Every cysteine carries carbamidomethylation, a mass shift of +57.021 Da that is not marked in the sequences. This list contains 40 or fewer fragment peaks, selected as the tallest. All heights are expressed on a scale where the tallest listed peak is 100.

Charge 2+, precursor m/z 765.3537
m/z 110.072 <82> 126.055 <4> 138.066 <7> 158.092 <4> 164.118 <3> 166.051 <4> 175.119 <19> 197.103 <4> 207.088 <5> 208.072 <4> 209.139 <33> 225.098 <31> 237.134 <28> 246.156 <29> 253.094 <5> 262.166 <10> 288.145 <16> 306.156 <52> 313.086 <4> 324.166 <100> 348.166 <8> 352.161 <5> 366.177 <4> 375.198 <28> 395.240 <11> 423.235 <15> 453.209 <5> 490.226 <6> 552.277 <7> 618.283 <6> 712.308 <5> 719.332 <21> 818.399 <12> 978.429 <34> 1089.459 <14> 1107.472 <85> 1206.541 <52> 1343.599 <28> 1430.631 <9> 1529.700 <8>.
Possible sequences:
1. VSHVECVTQDEAR (99%)
Monoisotopic mass: 1528.6940 Da
Precursor mass error: -0.8 ppm
Explained intensity: 92%
Backbone bonds with an ion: 12 of 12
Measured neutral mass: 1528.693 Da
Assignments:
* 110.072 = immonium H
* 158.092 = y1-NH3
* 175.119 = y1
* 197.103 = internal-SH-CO
* 207.088 = internal-SH-H2O
* 209.139 = internal-HV-CO
* 225.098 = internal-SH
* 237.134 = internal-HV
* 246.156 = y2
* 306.156 = b3-H2O
* 324.166 = b3
* 348.166 = internal-HVE-H2O
* 366.177 = internal-HVE
* 375.198 = y3
* 395.240 = a4
* 423.235 = b4
* 453.209 = internal-SHVE
* 490.226 = y4
* 552.277 = b5
* 618.283 = y5
* 712.308 = b6
* 719.332 = y6
* 818.399 = y7
* 978.429 = y8
* 1089.459 = y9-H2O
* 1107.472 = y9
* 1206.541 = y10
* 1343.599 = y11
* 1430.631 = y12
* 1529.700 = p

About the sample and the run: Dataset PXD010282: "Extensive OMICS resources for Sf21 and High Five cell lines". Organisms in this study: Spodoptera frugiperda and Trichoplusia ni. The sample: strain: Sf21; material: cells; extract: tryptic peptides, high pH reversed-phase prefractionated; method: MaxQuant Andromeda peak list, HCD FTMS. Digestion of the proteins employed trypsin. Fragments with a clear isotope pattern were recalculated as singly charged ions.